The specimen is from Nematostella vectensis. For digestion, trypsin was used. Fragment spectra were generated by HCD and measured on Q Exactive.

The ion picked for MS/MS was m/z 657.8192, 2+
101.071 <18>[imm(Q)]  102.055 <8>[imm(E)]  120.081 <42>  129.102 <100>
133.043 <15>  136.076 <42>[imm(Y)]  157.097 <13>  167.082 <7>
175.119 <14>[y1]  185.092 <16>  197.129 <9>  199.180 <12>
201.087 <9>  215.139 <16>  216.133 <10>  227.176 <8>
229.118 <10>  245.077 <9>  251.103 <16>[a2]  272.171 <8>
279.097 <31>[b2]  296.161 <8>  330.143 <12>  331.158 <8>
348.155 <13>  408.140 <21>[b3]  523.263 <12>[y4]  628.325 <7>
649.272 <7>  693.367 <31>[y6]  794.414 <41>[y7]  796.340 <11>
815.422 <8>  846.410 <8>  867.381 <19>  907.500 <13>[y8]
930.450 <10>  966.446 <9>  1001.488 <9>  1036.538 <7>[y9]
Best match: YDELTGIQYGR
Confidence in the match: 99%
Modified residues: none
Formula: C58H87N15O20
Theoretical neutral mass: 1313.6252 Da
Bond coverage: 6 of 10
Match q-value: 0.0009
Species: Nematostella vectensis
Order not fixed by the main ion series: Y1-D2, G6-I7, Q8-G10